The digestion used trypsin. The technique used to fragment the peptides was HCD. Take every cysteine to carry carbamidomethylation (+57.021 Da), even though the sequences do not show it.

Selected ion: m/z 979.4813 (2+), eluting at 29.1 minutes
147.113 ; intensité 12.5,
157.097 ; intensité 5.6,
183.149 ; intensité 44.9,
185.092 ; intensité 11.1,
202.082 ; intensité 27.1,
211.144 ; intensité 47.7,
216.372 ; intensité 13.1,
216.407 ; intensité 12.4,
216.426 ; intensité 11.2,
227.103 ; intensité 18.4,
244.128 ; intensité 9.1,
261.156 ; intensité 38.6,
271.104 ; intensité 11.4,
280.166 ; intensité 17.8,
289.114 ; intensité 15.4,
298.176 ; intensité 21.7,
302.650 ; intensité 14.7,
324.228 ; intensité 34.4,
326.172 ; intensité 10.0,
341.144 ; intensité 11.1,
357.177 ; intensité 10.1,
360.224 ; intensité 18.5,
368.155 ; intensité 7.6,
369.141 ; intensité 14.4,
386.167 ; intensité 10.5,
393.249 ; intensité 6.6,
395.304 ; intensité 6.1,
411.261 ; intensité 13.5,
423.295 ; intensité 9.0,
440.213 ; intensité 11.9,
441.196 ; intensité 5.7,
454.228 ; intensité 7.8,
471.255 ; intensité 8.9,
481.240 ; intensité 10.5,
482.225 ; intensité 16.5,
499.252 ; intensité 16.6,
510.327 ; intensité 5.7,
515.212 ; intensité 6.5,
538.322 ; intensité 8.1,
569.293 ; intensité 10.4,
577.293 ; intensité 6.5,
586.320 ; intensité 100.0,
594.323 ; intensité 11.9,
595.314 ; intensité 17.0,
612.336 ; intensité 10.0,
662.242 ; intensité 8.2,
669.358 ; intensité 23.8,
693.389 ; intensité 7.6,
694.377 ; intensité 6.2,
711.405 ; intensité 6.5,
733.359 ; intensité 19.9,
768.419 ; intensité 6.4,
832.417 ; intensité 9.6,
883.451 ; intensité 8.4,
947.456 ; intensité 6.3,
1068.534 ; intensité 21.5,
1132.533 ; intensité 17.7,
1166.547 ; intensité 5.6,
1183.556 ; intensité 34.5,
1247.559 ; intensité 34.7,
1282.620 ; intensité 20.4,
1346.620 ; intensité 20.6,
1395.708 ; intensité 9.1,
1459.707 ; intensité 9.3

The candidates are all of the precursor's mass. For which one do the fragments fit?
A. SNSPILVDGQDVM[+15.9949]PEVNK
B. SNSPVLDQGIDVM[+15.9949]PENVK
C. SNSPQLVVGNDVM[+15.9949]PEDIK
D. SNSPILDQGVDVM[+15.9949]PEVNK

The answer is A, SNSPILVDGQDVM[+15.9949]PEVNK. Matched b and y fragment ions: 18 for A, 9 for B, 4 for C and 14 for D.

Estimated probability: 99%
Assigned peaks: 147.113 y1; 261.156 y2; 360.224 y3; 586.320 y5; 733.359 y6; 832.417 y7; 947.456 y8; 1132.533 y10; 1247.559 y11; 1346.620 y12; 1459.707 y13; 202.082 b2; 289.114 b3; 386.167 b4; 499.252 b5; 612.336 b6; 711.405 b7; 883.451 b9; 244.128 y2-NH3; 471.255 y4-H2O; 569.293 y5-NH3; 669.358 y6-CH4SO; 1068.534 y10-CH4SO; 1183.556 y11-CH4SO; 1282.620 y12-CH4SO; 1395.708 y13-CH4SO; 271.104 b3-H2O; 368.155 b4-H2O; 369.141 b4-NH3; 481.240 b5-H2O; 482.225 b5-NH3; 594.323 b6-H2O; 595.314 b6-NH3; 693.389 b7-H2O; 694.377 b7-NH3; 157.097 internal-SP-CO; 183.149 internal-PI-CO; 185.092 internal-SP; 211.144 internal-PI; 227.103 internal-PE; 280.166 internal-SPI-H2O; 298.176 internal-SPI; 324.228 internal-PIL; 326.172 internal-PEV; 411.261 internal-SPIL; 423.295 internal-PILV; 440.213 internal-PEVN; 538.322 internal-PILVD